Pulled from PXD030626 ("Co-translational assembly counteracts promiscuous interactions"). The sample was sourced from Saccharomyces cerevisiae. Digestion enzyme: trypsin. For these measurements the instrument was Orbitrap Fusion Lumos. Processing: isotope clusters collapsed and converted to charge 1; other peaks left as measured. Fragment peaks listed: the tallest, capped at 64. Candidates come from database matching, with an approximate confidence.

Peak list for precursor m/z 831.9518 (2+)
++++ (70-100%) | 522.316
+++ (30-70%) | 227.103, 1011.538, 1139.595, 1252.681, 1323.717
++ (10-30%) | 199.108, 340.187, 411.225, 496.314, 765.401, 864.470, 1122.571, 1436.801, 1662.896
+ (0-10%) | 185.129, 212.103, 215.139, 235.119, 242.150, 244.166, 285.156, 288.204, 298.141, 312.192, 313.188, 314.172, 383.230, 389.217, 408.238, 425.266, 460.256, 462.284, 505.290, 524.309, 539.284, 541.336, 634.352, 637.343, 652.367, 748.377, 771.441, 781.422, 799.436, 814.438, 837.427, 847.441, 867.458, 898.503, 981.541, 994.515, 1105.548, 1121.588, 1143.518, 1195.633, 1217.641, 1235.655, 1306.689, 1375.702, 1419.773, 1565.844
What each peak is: 288.20 y_2 +IR; 425.27 y_3 +H; 522.32 y_4 +P; 637.34 y_5 +D; 765.40 y_6 +Q; 864.47 y_7 +V; 1011.54 y_8 +F; 1139.60 y_9 +Q; 1252.68 y_10 +L; 1323.72 y_11 +A; 1436.80 y_12 +I; 1565.84 y_13 +E; 227.10 b_2 +PE; 340.19 b_3 +I; 411.23 b_4 +A; 524.31 b_5 +L; 652.37 b_6 +Q; 799.44 b_7 +F; 898.50 b_8 +V; 1375.70 b_12; 408.24 y_3-NH3; 505.29 y_4-NH3; 748.38 y_6-NH3; 847.44 y_7-NH3; 994.52 y_8-NH3; 1121.59 y_9-H2O; 1122.57 y_9-NH3; 1235.66 y_10-NH3; 1306.69 y_11-NH3; 1419.77 y_12-NH3; 634.35 b_6-H2O; 781.42 b_7-H2O; 199.11 a_2; 312.19 a_3; 383.23 a_4; 496.31 a_5; 771.44 a_7; 1662.90 p; 185.13 IA internal; 235.12 PH internal; 242.15 LQ internal; 313.19 ALQ internal; 314.17 EIA internal; 389.22 LQF internal; 460.26 ALQF internal
Possible identities:
  PEIALQFVQDPHIR: high
Modifications: none
Formula: C76H119N21O21
Theoretical neutral mass: 1661.8889 Da
Share of listed intensity explained: 96%
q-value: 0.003
Peptide ends: one end was not made by the enzyme